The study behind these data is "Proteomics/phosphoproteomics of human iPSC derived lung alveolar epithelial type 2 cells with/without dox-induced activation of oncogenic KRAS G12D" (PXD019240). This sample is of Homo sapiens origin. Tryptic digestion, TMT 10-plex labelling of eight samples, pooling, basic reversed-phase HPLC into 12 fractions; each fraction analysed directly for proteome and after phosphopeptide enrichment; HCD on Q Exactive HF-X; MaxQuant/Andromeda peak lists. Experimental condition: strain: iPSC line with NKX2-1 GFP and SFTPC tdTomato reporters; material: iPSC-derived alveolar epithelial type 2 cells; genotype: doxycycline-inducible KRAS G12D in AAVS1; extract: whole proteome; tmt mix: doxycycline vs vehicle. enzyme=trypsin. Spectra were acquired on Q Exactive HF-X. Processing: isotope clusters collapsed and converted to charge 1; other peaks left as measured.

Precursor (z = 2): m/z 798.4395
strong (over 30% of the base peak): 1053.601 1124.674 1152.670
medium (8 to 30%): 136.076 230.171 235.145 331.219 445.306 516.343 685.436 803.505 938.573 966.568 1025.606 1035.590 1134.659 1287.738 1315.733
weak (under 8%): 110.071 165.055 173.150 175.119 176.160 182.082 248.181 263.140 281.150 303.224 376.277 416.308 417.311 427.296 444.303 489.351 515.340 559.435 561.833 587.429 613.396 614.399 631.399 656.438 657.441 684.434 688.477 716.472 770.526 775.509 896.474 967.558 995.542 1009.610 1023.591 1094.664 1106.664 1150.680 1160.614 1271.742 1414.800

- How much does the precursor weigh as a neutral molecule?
  The value is 1594.864 Da, the product of (m/z − 1.00728) and 2.

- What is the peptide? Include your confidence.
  {"[TMT6plex]-K[TMT6plex]ESYSVYVY": "high"}

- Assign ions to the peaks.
  - y1, 182.082
- y2, 281.150
- b1, 587.429
- b2, 716.472
- b3, 803.505
- b4, 966.568
- b5, 1053.601
- b6, 1152.670
- b7, 1315.733
- b8, 1414.800
- y2-H2O, 263.140
- b5-H2O, 1035.590
- b6-H2O, 1134.659
- a1, 559.435
- a2, 688.477
- a3, 775.509
- a4, 938.573
- a5, 1025.606
- a6, 1124.674
- a7, 1287.738
- imm Y, 136.076
- cleaved tag, 230.171

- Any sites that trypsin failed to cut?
  1 in total, after K1.

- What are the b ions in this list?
  b1, b2, b3, b4, b5, b6, b7 and b8.

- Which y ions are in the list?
  y1 and y2.

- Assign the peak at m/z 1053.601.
  The m/z 1053.601 peak is b5, meaning the first 5 residues (KESYS), charge 1+.